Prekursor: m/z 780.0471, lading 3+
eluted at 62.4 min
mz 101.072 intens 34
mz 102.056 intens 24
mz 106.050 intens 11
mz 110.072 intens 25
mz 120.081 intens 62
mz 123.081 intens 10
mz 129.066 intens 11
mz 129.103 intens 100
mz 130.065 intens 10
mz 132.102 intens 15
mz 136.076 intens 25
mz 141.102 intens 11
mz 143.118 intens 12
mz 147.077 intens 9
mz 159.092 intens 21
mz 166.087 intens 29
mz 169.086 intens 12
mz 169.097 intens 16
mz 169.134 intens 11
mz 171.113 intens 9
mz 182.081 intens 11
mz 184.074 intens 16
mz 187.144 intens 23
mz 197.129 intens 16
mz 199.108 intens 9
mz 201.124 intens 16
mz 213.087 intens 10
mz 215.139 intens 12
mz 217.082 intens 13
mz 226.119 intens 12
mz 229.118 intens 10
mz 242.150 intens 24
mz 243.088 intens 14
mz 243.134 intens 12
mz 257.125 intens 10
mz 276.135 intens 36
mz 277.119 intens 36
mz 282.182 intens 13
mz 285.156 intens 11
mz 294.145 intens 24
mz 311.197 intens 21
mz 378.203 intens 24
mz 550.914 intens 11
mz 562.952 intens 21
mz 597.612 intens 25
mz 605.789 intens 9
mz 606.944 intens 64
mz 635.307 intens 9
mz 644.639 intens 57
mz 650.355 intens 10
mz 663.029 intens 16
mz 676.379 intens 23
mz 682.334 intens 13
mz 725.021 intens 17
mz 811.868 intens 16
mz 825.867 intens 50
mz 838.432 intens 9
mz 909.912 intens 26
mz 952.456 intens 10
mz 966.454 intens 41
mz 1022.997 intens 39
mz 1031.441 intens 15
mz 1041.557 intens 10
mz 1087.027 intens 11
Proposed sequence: SDQSERAEQPHTFHPALLQF
Reliability: very likely, 90%
Other candidates: nothing close
Mods: none
Calculated mass: 2337.1138 Da
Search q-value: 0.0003
Taxon: Mus musculus
Neutral mass: 2337.119 Da
Peak annotations:
- y1, 166.087
- y2, 294.145
- b9, 1031.441
- b14++, 825.867
- b16++, 909.912
- b17++, 966.454
- b18++, 1022.997
- b19++, 1087.027
- y2-H2O, 276.135
- y2-NH3, 277.119
- PAL internal, 282.182
- immonium Q, 101.072
- immonium E, 102.056
- immonium H, 110.072
- immonium F, 120.081

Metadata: The analysed material came from Mus musculus. The peptides were analyzed without enzymatic digestion. Dissociation method: HCD.